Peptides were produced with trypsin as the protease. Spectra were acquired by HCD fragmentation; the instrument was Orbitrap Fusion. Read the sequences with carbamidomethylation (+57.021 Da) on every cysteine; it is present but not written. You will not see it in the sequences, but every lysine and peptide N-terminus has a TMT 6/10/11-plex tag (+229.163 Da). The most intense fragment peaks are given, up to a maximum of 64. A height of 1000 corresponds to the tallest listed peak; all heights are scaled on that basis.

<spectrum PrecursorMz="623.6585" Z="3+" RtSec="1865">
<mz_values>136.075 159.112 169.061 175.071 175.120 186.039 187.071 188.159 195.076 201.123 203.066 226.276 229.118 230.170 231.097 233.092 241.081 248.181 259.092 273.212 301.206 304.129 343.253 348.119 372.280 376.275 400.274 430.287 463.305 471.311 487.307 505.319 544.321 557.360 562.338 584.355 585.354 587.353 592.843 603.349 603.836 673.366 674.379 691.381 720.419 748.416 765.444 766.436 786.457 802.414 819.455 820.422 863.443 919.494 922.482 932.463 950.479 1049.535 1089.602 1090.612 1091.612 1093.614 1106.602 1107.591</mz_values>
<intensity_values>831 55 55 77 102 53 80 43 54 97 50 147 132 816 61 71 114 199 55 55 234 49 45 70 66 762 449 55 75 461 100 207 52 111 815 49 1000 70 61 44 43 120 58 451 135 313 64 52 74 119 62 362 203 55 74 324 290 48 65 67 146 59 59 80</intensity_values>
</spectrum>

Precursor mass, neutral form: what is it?
1867.954 Da, which is the difference m/z − 1.00728 multiplied by 3.

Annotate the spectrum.
y1 +K at 376.275, y2 +E at 505.319, y3 +G at 562.338, y4 +E at 691.381, y5 +E at 820.422, y6 +V at 919.494, b1 +A at 301.206, b2 +V at 400.274, b3 +A at 471.311, b4 +N at 585.354, b5 +Y at 748.416, b6 +D at 863.443, b7 +S at 950.479, b8 +V at 1049.535, y2-H2O at 487.307, y3-H2O at 544.321, y4-H2O at 673.366, y5-H2O at 802.414, b7-H2O at 932.463, a1 at 273.212, a2 at 372.280, a4 at 557.360, a5 at 720.419, a7 at 922.482, internal EG-H2O at 169.061, internal DS-CO at 175.071, internal EG at 187.071, internal VE-CO at 201.123, internal DS at 203.066, internal VE at 229.118, internal EE-CO at 231.097, internal EE-H2O at 241.081, internal EE at 259.092, Y immonium at 136.075, tag ion at 230.170

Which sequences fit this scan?
AVANYDSVEEGEK, high

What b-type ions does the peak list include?
b1, b2, b3, b4, b5, b6, b7 and b8.

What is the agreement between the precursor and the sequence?
Against the calculated m/z of 623.6596, the error is -1.7 ppm.